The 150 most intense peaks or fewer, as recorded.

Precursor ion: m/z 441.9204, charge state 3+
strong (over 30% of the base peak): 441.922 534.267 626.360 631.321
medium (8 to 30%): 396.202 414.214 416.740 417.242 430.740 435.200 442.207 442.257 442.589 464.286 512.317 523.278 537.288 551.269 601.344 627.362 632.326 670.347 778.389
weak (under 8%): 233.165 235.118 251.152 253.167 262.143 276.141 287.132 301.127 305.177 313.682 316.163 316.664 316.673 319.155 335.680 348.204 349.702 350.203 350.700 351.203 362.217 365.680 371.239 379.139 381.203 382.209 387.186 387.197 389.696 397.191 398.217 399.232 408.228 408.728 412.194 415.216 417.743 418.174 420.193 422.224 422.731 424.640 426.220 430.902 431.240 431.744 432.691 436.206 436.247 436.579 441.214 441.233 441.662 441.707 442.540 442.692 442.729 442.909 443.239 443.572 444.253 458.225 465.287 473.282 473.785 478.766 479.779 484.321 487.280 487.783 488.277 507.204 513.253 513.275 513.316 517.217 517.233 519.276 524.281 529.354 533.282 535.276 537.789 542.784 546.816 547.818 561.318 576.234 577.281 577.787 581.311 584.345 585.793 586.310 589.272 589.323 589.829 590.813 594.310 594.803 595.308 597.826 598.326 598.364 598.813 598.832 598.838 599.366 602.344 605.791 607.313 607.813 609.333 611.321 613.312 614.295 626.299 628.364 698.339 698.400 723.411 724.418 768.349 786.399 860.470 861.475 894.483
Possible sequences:
1. LRELNPHLFGK (99%)
PTMs: none
Formula: C61H98N18O15
Error: -4.9 ppm
Cleavages seen: 7 of 10
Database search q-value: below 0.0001
Measured neutral mass: 1322.739 Da
Residues whose order the peaks leave open: L1-E3, F9-G10
Annotated peaks:
626.360 → b5
441.922 → precursor 3+
627.362 → b5 M+1
430.740 → b7 2+
442.257 → precursor 3+ M+1
464.286 → y4
601.344 → y5
442.589 → precursor 3+ M+2
512.317 → b4
349.702 → y6 2+
487.280 → b8 2+
436.247 → precursor-NH3 3+
351.203 → y3
431.240 → b7 2+ M+1
436.579 → precursor-NH3 3+ M+1
698.400 → y6
628.364 → b5 M+2
371.239 → a3
589.829 → b10 2+ M+1
609.333 → b5-NH3
589.323 → b10 2+
598.364 → a5
602.344 → y5 M+1
422.224 → b7-NH3 2+
487.783 → b8 2+ M+1
513.316 → b4 M+1
399.232 → b3
465.287 → y4 M+1
478.766 → b8-NH3 2+
313.682 → b5 2+
513.275 → internal RELN
723.411 → b6
398.217 → internal HLF
519.276 → y9-NH3 2+
724.418 → b6 M+1
348.204 → internal PHL
484.321 → a4
253.167 → b2-NH3
350.203 → y6 2+ M+1
860.470 → b7
861.475 → b7 M+1
382.209 → b3-NH3
431.744 → b7 2+ M+2

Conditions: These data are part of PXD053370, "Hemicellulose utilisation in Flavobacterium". This one is from Flavobacterium sp. F52. Digestion was done with trypsin. For these measurements the instrument was Orbitrap Fusion.